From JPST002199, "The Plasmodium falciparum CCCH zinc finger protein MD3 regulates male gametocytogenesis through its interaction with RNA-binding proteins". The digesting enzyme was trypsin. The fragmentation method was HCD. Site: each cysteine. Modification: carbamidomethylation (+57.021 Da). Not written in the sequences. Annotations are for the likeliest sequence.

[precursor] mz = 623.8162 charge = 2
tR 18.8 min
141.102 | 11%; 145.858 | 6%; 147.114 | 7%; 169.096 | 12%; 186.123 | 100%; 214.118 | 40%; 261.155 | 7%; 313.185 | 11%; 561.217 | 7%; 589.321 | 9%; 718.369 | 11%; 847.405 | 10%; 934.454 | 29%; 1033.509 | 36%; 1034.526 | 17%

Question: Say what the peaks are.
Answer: {"147.114": "y1", "261.155": "y2", "589.321": "y5", "718.369": "y6", "847.405": "y7", "934.454": "y8", "1033.509": "y9", "214.118": "b2", "313.185": "b3", "186.123": "a2"}

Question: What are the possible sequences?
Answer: NVVSEEQSINK
P(correct): 0.99
Lower-ranked matches: none close

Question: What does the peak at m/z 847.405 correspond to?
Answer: For m/z 847.405, the assignment is y7: the last 7 residues (EEQSINK), charge 1+.

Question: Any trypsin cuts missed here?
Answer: Zero missed sites.

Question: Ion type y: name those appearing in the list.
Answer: y1, y2, y5, y6, y7, y8 and y9.

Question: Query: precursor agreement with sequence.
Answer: Expected m/z 623.8173; deviation -1.8 ppm.